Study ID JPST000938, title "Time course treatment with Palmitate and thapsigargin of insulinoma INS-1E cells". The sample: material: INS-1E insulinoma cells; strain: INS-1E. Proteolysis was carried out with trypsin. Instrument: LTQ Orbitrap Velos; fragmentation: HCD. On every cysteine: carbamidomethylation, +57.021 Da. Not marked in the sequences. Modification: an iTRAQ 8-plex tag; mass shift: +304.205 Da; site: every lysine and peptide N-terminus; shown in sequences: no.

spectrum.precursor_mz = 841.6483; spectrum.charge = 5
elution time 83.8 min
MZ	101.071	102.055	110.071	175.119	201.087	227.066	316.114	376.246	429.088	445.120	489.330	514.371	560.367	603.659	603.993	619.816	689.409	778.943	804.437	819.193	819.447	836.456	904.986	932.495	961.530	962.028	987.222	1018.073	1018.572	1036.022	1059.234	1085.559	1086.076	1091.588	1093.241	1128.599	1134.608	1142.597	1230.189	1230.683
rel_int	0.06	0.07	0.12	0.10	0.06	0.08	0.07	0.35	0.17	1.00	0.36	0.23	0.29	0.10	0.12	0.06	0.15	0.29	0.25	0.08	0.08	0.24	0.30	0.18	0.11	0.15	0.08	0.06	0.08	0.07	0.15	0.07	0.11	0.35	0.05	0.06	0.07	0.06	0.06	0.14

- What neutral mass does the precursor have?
  (m/z − 1.00728) × 5 = 4203.205 Da.

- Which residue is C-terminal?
  Arginine, symbol R.

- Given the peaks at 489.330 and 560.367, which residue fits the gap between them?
  A gap of 71.037 fits alanine (A), residue mass 71.037.

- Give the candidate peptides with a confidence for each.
  ALAEDQPGCELTRPEVVIIHDAVRPFVEEDILLR, probability 99%

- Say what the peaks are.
  * 489.330 = b2
* 1091.588 = y28+++
* 376.246 = b1
* 904.986 = y15++
* 560.367 = b3
* 778.943 = y13++
* 804.437 = b5
* 836.456 = y14++
* 514.371 = y4
* 932.495 = b6
* 962.028 = y16++ isotope
* 1059.234 = y27+++
* 689.409 = b4
* 1230.683 = y10
* 603.993 = y15+++ isotope
* 110.071 = immonium H
* 961.530 = y16++
* 1086.076 = b17++ isotope
* 175.119 = y1
* 603.659 = y15+++
* 1018.572 = y17++ isotope
* 1085.559 = b17++
* 102.055 = immonium E
* 316.114 = internal AED
* 1036.022 = b16++
* 101.071 = immonium Q
* 201.087 = internal AE
* 1018.073 = y17++
* 1230.189 = y21++

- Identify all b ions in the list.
  b1, b2, b3, b4, b5, b6, b16 and b17.

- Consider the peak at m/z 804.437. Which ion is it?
  The peak at m/z 804.437 comes from b5, that is, the first 5 residues (ALAED), charge 1+.

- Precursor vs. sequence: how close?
  Computed m/z 841.6534, giving -6.0 ppm error.